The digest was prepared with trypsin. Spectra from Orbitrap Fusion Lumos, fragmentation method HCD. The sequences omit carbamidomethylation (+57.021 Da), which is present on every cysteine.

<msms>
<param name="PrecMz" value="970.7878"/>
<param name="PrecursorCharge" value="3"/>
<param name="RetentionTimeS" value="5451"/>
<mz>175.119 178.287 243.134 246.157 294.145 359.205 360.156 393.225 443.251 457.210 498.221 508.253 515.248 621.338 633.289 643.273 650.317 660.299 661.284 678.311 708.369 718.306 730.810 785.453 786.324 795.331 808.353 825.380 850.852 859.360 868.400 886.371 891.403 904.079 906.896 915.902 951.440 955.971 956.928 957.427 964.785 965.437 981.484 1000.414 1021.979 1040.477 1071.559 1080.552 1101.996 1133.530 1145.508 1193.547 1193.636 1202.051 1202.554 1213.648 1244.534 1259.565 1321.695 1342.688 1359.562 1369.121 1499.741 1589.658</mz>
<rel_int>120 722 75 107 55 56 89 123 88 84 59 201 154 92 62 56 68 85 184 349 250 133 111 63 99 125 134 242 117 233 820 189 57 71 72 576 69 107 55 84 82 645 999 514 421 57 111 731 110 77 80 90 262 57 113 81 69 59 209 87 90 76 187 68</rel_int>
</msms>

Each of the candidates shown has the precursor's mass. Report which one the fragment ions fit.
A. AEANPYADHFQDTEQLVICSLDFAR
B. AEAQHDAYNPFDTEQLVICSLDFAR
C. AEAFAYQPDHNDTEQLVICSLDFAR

Option B.

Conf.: confident, 99%
Annotated peaks:
y1 175.119
y2 246.157
int PFD 360.156
y3 393.225
y4 508.253
y5 621.338
y6 708.369
int PFDTEQ 718.306
b13 2+ 730.810
b14-H2O 2+ 786.324
b14 2+ 795.331
b15-NH3 2+ 850.852
b15 2+ 859.360
y7 868.400
b8 886.371
b16-H2O 2+ 906.896
b16 2+ 915.902
y16 2+ 955.971
b17-NH3 2+ 956.928
b17-NH3 2+ isotope 957.427
prec-H2O 3+ 964.785
b17 2+ 965.437
y8 981.484
b9 1000.414
b18 2+ 1021.979
y9 1080.552
b19 2+ 1101.996
b20 2+ 1145.508
b21-NH3 2+ 1193.547
y10 1193.636
b21 2+ 1202.051
b21 2+ isotope 1202.554
b11 1244.534
b22 2+ 1259.565
y11 1321.695
b12 1359.562
b14 1589.658